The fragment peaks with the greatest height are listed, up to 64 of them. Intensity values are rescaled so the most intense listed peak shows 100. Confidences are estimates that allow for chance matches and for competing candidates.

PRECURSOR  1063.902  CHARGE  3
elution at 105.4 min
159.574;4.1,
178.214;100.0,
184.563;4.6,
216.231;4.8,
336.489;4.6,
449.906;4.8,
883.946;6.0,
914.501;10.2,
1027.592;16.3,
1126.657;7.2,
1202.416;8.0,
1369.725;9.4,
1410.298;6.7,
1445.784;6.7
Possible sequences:
1. EGLPVALDK[+114.0429]HILGFDTGDAVLNEAAQILR	0.60
2. other	0.40
Measured neutral mass: 3188.684 Da
Ion assignments: 914.50 (y_8+), 1027.59 (y_9+), 1126.66 (y_10+), 1369.73 (y_13+), 1445.78 (y_26++)

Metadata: The biological source of the sample is Homo sapiens. The sample: strain: HEK293T; material: cells; genotype: mysterin RING finger and RZ finger mutant (H4014N/H4509A) overexpression; extract: K-ε-GG ubiquitin remnant peptide enrichment. Proteins were proteolysed with trypsin. Tandem mass spectra were obtained on Orbitrap Fusion Lumos by means of HCD fragmentation.